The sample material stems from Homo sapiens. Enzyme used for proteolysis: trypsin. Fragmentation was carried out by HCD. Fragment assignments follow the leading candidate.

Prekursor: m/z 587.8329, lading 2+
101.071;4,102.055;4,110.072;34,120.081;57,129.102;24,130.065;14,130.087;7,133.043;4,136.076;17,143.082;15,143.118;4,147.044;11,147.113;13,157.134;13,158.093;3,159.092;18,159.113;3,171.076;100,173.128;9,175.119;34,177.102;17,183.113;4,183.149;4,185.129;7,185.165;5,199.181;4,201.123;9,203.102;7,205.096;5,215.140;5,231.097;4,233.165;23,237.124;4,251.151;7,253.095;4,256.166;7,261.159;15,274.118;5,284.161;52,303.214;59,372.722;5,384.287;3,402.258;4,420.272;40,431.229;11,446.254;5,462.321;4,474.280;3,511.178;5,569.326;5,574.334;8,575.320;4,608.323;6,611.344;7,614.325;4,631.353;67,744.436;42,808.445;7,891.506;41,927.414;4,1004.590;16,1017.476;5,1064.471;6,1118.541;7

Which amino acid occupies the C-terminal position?
Arginine (R).

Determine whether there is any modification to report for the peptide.
Yep: acetylation on the N-terminus.

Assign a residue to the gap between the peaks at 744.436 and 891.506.
Measured gap 147.070 versus residue mass 147.068: a match to phenylalanine (F).

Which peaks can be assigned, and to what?
  175.119 y(1)
  303.214 y(2)
  574.334 y(5)
  631.353 y(6)
  744.436 y(7)
  372.722 y(7) 2+
  891.506 y(8)
  446.254 y(8) 2+
  1004.590 y(9)
  171.076 b(1)
  284.161 b(2)
  431.229 b(3)
  158.093 y(1)-NH3
  614.325 y(6)-NH3
  143.082 a(1)
  256.166 a(2)
  233.165 internal IF-CO
  261.159 internal IF
  101.071 immonium Q
  120.081 immonium F

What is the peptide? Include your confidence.
(ac)-QIFLGGVDKR
How sure: 0.99
Could also be: none

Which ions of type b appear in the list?
b1, b2 and b3.

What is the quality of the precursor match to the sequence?
The error is +0.5 ppm, given a calculated m/z of 587.8326.

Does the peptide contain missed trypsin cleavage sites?
1 missed: after K9.